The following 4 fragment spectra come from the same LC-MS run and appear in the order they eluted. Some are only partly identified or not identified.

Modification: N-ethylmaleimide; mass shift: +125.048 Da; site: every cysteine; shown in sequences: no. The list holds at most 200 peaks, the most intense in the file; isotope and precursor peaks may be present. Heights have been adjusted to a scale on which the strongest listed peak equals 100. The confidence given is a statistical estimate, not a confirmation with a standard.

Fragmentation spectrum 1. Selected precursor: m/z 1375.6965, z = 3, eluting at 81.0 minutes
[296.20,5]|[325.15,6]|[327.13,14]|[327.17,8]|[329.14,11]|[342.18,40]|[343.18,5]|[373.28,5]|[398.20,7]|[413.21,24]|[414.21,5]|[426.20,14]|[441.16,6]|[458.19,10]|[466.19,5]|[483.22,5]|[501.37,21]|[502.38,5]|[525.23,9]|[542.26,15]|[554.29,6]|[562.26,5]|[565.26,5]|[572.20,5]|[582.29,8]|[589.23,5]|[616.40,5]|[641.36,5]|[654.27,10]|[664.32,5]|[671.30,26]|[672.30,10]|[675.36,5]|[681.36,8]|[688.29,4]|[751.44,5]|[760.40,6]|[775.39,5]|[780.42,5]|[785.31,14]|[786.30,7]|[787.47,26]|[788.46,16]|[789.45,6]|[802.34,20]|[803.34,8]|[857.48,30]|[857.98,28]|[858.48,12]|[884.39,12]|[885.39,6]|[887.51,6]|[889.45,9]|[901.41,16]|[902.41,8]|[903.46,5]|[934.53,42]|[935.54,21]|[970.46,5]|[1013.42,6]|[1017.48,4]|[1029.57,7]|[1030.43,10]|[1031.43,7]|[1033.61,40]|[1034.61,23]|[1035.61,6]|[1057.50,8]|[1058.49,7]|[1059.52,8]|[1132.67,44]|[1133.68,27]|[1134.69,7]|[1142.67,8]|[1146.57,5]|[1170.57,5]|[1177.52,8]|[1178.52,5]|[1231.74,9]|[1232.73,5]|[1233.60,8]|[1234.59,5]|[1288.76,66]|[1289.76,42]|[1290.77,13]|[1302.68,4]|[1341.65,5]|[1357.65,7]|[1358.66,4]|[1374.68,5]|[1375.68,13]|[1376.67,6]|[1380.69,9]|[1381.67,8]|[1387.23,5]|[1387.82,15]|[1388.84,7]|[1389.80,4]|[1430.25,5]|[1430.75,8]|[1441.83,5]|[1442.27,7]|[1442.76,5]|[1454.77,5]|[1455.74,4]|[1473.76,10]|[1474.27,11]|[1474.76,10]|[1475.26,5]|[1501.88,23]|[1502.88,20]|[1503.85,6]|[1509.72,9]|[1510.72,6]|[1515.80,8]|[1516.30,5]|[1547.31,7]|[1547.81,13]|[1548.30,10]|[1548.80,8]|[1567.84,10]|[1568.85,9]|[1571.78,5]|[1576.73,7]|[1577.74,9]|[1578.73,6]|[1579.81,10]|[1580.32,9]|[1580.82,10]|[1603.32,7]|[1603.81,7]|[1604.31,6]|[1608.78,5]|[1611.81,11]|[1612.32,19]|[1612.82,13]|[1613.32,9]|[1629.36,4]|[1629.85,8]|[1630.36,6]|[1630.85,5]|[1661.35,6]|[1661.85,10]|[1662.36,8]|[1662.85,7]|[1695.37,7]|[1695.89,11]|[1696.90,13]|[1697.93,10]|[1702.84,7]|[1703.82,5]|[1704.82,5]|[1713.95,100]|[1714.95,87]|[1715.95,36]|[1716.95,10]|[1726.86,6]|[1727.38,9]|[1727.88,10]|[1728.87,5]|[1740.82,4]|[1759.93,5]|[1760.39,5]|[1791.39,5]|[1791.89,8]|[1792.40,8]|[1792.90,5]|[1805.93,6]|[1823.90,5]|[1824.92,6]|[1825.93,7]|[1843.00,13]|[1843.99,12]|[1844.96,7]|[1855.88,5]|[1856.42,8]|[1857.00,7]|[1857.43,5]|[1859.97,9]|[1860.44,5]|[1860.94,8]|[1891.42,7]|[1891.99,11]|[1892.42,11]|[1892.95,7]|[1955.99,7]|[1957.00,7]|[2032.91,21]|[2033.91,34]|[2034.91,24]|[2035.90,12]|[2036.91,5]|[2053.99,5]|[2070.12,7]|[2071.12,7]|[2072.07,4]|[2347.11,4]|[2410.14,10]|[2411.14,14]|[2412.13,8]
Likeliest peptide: NVQAEEMVEFSSGLKGM(ox)SLNLEPDNVGVVVFGNDKLIK picked at isotope +2 (near certain)
Modified residues: oxidation on M17
Explained intensity: 61%
Stretches of unproven order: N1-Q3, S12-L19, N20-L21, P23-D24, G32-N33, L36-K38
Fragment assignments:
- b3-17, 325.15
- internal PDN, 327.13
- internal QAE, 329.14
- b3, 342.18
- b3+i, 343.18
- y3, 373.28
- b4, 413.21
- internal PDNV, 426.20
- internal QAEE, 458.19
- internal PDNVG, 483.22
- y4, 501.37
- y4+i, 502.38
- b5-17, 525.23
- b5, 542.26
- internal PDNVGV, 582.29
- y5, 616.40
- b6-17, 654.27
- b6, 671.30
- b6+i, 672.30
- y14^2, 751.44
- b7-17, 785.31
- y7, 787.47
- b7, 802.34
- b7+i, 803.34
- y16^2, 857.48
- y16^2+i, 857.98
- y16^2+2i, 858.48
- b8-17, 884.39
- b8-17+i, 885.39
- b8, 901.41
- b8+i, 902.41
- y8, 934.53
- y8+i, 935.54
- b9-17, 1013.42
- y9, 1033.61
- y9+i, 1034.61
- y9+2i, 1035.61
- y10, 1132.67
- y10+i, 1133.68
- y10+2i, 1134.69
- b10, 1177.52
- b10+i, 1178.52
- y11, 1231.74
- y12, 1288.76
- y12+i, 1289.76
- y12+2i, 1290.77
- y13, 1387.82
- y27^2, 1430.25
- y27^2+i, 1430.75
- y28^2, 1473.76
- y28^2+i, 1474.27
- y28^2+2i, 1474.76
- y28^2+3i, 1475.26
- y14, 1501.88
- y14+i, 1502.88
- y29^2, 1547.31
- y29^2+i, 1547.81
- y29^2+2i, 1548.30
- y29^2+3i, 1548.80
- y30-17^2, 1603.32
- y30-17^2+i, 1603.81
- y30-17^2+2i, 1604.31
- y31^2, 1661.35
- y31^2+i, 1661.85
- y31^2+2i, 1662.36
- y31^2+3i, 1662.85
- y16-17, 1696.90
- y16, 1713.95
- y16+i, 1714.95
- y16+2i, 1715.95
- y16+3i, 1716.95
- y33^2, 1791.39
- y33^2+i, 1791.89
- y17, 1843.00
- y17+i, 1843.99
- y35^2, 1891.42
- b19, 2053.99
- y19, 2070.12
- y19+i, 2071.12
- b22, 2410.14
- b22+i, 2411.14
- b22+2i, 2412.13

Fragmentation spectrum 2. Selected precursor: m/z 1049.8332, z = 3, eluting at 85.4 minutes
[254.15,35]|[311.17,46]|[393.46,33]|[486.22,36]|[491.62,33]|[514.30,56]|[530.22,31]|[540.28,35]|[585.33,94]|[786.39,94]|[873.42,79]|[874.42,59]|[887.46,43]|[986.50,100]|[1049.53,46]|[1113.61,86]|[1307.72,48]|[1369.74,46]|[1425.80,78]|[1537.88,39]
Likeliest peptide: ELQDIEVPESYSGELECIISPENIEGK picked at isotope +2 (toss-up)
Fragment assignments:
- b4, 486.22
- y7, 786.39
- y8, 873.42
- y8+i, 874.42
- y9, 986.50

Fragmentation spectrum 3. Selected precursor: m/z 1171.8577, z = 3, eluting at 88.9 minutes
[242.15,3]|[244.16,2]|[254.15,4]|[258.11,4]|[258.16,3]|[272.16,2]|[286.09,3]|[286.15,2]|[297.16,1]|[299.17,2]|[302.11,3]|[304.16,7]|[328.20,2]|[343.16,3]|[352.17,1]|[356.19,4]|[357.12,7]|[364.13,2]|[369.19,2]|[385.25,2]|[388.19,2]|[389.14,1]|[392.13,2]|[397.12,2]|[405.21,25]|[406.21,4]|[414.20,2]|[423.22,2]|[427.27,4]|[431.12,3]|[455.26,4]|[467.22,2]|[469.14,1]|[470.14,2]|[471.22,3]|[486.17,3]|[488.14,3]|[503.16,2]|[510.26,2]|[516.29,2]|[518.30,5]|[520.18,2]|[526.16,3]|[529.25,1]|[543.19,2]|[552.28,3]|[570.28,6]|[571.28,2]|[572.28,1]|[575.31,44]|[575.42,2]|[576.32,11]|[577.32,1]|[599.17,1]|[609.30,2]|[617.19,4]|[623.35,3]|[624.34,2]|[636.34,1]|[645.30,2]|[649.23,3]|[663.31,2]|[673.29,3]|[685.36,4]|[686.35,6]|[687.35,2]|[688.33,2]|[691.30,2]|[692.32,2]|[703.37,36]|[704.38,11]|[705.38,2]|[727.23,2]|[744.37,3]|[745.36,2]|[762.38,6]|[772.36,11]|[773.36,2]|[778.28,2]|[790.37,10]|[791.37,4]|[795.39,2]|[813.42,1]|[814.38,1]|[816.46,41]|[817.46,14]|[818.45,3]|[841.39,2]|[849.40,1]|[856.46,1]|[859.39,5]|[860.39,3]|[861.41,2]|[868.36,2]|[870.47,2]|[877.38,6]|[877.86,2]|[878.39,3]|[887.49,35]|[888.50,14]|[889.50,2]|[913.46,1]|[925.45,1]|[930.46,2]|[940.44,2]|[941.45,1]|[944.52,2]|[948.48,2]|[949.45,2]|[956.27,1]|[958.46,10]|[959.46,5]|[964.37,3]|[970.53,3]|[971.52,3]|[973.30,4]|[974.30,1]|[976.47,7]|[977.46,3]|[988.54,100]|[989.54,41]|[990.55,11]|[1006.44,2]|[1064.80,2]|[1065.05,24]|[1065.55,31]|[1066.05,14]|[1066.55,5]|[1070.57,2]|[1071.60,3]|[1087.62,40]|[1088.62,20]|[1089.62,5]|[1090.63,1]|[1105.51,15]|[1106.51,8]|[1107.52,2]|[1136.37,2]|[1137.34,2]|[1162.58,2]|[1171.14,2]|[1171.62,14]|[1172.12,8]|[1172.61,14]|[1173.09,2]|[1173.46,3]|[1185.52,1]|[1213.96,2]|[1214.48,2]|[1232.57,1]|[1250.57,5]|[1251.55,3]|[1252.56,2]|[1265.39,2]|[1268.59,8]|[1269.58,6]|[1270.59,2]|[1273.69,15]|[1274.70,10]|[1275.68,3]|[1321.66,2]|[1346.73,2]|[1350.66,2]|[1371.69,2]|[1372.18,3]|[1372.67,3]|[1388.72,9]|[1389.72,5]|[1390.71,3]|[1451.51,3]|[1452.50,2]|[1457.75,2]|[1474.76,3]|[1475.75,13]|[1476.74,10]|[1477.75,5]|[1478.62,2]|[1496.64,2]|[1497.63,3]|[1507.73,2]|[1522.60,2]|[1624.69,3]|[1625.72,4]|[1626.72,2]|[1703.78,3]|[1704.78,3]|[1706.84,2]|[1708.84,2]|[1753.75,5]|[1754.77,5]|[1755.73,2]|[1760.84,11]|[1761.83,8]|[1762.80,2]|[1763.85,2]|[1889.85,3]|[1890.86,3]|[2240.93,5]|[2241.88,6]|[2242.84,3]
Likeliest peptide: VGAGGLDGYSVEYCQEGCSDWVTALQGLTER (likely)
Fragment assignments:
- internal LQ, 242.15
- internal VTA-18, 254.15
- internal QE, 258.11
- internal VTA, 272.16
- internal GC, 286.09
- y2-18, 286.15
- internal LQG, 299.17
- internal DW, 302.11
- y2, 304.16
- internal GGLD, 343.16
- internal CQ, 357.12
- internal YC-28, 364.13
- y3-17, 388.19
- internal SDW, 389.14
- internal YC, 392.13
- y3, 405.21
- y3+i, 406.21
- a6, 427.27
- internal CSD, 431.12
- b6, 455.26
- internal CQE, 486.17
- internal GCSD, 488.14
- y4, 518.30
- b7-18, 552.28
- b7, 570.28
- b7+i, 571.28
- y5, 575.31
- y5+i, 576.32
- y5+2i, 577.32
- b8-18, 609.30
- internal EYCQ, 649.23
- y6-18, 685.36
- y6-17, 686.35
- y6-17+i, 687.35
- y6, 703.37
- y6+i, 704.38
- y6+2i, 705.38
- a9, 762.38
- b9-18, 772.36
- b9-18+i, 773.36
- b9, 790.37
- b9+i, 791.37
- y7, 816.46
- y7+i, 817.46
- b10-18, 859.39
- b10-18+i, 860.39
- y8-17, 870.47
- y8, 887.49
- y8+i, 888.50
- y8+2i, 889.50
- a11, 948.48
- b11-18, 958.46
- y9-18, 970.53
- y9-17, 971.52
- b11, 976.47
- y9, 988.54
- y9+i, 989.54
- y9+2i, 990.55
- y10, 1087.62
- y10+i, 1088.62
- y10+2i, 1089.62
- y10+3i, 1090.63
- b12, 1105.51
- b12+i, 1106.51
- b12+2i, 1107.52
- b13-18, 1250.57
- b13, 1268.59
- b13+i, 1269.58
- b13+2i, 1270.59
- y11, 1273.69
- y11+i, 1274.70
- y12-17, 1371.69
- y12, 1388.72
- y12+i, 1389.72
- y13-18, 1457.75
- y13, 1475.75
- y13+i, 1476.74
- y13+2i, 1477.75
- b14-18, 1478.62
- b14, 1496.64
- b15, 1624.69
- b16, 1753.75
- y15, 1760.84
- y16, 1889.85
- y16+i, 1890.86

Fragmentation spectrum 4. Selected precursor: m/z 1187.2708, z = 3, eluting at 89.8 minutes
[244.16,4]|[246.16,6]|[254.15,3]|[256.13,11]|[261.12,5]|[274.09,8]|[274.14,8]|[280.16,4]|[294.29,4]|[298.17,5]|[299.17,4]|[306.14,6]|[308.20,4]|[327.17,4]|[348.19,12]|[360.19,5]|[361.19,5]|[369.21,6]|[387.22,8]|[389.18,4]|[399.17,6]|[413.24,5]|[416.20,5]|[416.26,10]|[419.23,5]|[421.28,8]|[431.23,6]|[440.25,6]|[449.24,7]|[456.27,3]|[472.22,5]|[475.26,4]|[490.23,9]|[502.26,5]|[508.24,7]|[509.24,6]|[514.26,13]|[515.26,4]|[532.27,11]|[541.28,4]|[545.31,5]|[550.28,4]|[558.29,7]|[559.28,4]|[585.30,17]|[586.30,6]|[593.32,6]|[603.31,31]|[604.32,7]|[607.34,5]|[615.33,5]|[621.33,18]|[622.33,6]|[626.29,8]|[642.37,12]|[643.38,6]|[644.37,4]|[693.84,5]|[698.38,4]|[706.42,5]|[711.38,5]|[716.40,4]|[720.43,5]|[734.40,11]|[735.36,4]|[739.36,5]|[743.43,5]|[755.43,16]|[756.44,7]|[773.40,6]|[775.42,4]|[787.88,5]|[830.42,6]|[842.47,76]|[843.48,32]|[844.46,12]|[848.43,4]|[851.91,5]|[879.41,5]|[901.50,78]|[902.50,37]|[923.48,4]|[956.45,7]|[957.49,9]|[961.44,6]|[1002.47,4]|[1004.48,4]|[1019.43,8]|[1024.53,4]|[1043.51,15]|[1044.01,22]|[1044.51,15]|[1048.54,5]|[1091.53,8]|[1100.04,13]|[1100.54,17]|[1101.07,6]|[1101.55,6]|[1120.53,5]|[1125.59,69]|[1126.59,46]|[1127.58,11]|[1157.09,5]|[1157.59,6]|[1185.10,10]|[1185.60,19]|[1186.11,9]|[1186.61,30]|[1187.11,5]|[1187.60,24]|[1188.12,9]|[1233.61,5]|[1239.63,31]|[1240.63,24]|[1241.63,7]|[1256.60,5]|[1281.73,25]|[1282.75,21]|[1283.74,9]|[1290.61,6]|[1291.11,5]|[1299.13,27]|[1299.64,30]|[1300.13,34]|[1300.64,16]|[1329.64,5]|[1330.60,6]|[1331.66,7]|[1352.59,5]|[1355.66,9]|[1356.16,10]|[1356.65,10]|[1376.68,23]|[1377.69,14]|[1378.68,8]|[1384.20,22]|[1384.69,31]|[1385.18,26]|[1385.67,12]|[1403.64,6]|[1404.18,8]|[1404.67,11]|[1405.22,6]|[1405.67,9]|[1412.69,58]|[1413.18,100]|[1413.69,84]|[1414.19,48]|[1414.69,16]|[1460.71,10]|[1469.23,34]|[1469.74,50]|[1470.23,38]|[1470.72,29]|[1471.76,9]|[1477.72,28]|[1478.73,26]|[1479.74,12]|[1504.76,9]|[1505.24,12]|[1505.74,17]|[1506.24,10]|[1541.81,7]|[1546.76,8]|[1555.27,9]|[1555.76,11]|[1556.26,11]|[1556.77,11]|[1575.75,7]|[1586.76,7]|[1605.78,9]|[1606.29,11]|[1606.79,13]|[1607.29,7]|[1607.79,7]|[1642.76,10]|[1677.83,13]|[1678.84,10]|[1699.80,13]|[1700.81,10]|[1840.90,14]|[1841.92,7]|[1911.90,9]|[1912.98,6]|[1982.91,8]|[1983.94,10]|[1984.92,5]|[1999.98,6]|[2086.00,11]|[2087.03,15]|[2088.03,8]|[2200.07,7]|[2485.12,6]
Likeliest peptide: AYITTALGGLCGLISSAYSITHNPADSPLEAVAR picked at isotope +2 (near certain)
Modified residues: only the fixed ones
Explained intensity: 59%
Protein match: NADH dehydrogenase [ubiquinone] 1 alpha subcomplex subunit 11 (Ndufa11, Q80W89)
Protein positions: 22-55
Stretches of unproven order: A1-I3, G12-L13, S19-I20, P24-A25, P28-L29, A31-V32, A33-R34
Fragment assignments:
- y2, 246.16
- internal TTA-18, 256.13
- internal TTA, 274.14
- internal SPL-18, 280.16
- internal SPL, 298.17
- b3, 348.19
- y7-18^2, 369.21
- internal ITTA, 387.22
- y4, 416.26
- b4-18, 431.23
- b4, 449.24
- b5-18, 532.27
- y5, 545.31
- b5, 550.28
- a6, 593.32
- b6-18, 603.31
- b6-18+i, 604.32
- b6, 621.33
- b6+i, 622.33
- b7-18, 716.40
- b7, 734.40
- y14^2, 739.36
- y7, 755.43
- y7+i, 756.44
- y16-18^2, 830.42
- y8, 842.47
- y8+i, 843.48
- y9, 957.49
- y20^2, 1043.51
- y20^2+i, 1044.01
- y20^2+2i, 1044.51
- y21-17^2, 1091.53
- y21^2, 1100.04
- y21^2+i, 1100.54
- y11, 1125.59
- y11+i, 1126.59
- y23^2, 1185.10
- y23^2+i, 1185.60
- y23^2+2i, 1186.11
- y12, 1239.63
- y12+i, 1240.63
- y12+2i, 1241.63
- b24-18^2, 1256.60
- y24-17^2, 1290.61
- y24-17^2+i, 1291.11
- y24^2, 1299.13
- y24^2+i, 1299.64
- y24^2+2i, 1300.13
- y24^2+3i, 1300.64
- y25^2, 1355.66
- y25^2+i, 1356.16
- y25^2+2i, 1356.65
- y13, 1376.68
- y13+i, 1377.69
- y26^2, 1384.20
- y27-17^2, 1404.18
- y27^2, 1412.69
- y27^2+i, 1413.18
- y27^2+2i, 1413.69
- y27^2+3i, 1414.19
- y14-17, 1460.71
- y28^2, 1469.23
- y28^2+i, 1469.74
- y14, 1477.72
- y14+i, 1478.73
- y14+2i, 1479.74
- y29^2, 1504.76
- b15-18, 1541.81
- y30-17^2, 1546.76
- y30^2, 1555.27
- y30^2+i, 1555.76
- y30^2+2i, 1556.26
- y30^2+3i, 1556.77
- y31^2, 1605.78
- y31^2+i, 1606.29
- y31^2+2i, 1606.79
- y31^2+3i, 1607.29
- y16, 1677.83
- y16+i, 1678.84
- y17, 1840.90
- y18, 1911.90
- y20, 2086.00

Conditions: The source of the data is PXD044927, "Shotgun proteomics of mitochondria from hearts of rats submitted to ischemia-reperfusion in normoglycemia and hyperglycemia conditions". The sample analysed here came from Rattus norvegicus. Conditions of this sample: material: cardiac mitochondria; treatment: ex vivo ischemia-reperfusion; medium: hyperglycemic Krebs-Henseleit buffer. Proteolytic enzyme: trypsin. MS used: Q Exactive HF.